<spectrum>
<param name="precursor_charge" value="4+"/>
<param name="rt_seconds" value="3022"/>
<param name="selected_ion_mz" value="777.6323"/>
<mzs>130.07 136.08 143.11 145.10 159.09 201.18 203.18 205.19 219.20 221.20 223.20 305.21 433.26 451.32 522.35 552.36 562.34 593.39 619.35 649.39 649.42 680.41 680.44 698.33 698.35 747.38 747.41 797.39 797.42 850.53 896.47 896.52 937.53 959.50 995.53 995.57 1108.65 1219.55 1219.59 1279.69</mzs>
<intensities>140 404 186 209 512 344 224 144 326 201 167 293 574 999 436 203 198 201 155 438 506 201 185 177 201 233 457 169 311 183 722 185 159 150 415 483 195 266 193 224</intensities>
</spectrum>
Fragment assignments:
y(1) 451.32
y(2) 552.36
y(3) 649.42
b(1) 433.26
b(2) 619.35
b(3) 747.41
b(5) 959.50
b(7) 1219.59
imm(Y) 136.08
imm(W) 159.09
tag ion 305.21
Best match: [iTRAQ8plex]-QWQPDMEWAEQFGGAVMYPTK[iTRAQ8plex] (0.90)
Modified residues: an iTRAQ 8-plex tag on the N-terminus and an iTRAQ 8-plex tag on K21
Chemical formula: C128[13C]14H207N33[15N]2O39S2
Precursor mass error: -4.5 ppm
Bond coverage: 8 of 20
From protein: NADH dehydrogenase [ubiquinone] iron-sulfur protein 2, mitochondrial (NDUFS2, A0ABI7XZL4)
Protein positions: 62-82
Organism: Felis catus
Measured neutral mass: 3106.500 Da

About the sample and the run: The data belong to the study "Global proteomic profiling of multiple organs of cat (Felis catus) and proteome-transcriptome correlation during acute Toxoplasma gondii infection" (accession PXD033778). This one is from Felis catus. The sample was digested using trypsin. The instrument used was TripleTOF 5600.